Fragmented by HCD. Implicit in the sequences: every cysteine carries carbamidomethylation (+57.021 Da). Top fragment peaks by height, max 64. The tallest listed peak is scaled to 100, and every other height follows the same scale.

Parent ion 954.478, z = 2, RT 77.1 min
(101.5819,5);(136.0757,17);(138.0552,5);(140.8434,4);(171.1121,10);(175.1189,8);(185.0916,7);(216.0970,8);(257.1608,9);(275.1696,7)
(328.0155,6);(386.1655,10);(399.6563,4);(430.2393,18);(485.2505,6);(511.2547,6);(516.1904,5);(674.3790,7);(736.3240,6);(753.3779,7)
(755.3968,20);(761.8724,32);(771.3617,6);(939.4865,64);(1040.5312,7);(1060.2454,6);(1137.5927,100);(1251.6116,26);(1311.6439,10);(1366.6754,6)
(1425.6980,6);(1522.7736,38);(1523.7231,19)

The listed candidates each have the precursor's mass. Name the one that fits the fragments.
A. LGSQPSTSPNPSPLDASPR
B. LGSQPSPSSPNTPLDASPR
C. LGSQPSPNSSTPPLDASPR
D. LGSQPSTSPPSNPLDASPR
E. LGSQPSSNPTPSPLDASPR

E

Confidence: very high
Identified fragments: y1+ = 175.1189; y4+ = 430.2393; y7+ = 755.3968; y9+ = 939.4865; y10+ = 1040.5312; y11+ = 1137.5927; y12+ = 1251.6116; y14+ = 1425.6980; y15+ = 1522.7736; y15++ = 761.8724; b2+ = 171.1121; b8+ = 771.3617; y15-NH3++ = 753.3779; int PS = 185.0916; int SQ = 216.0970; int PSSN = 386.1655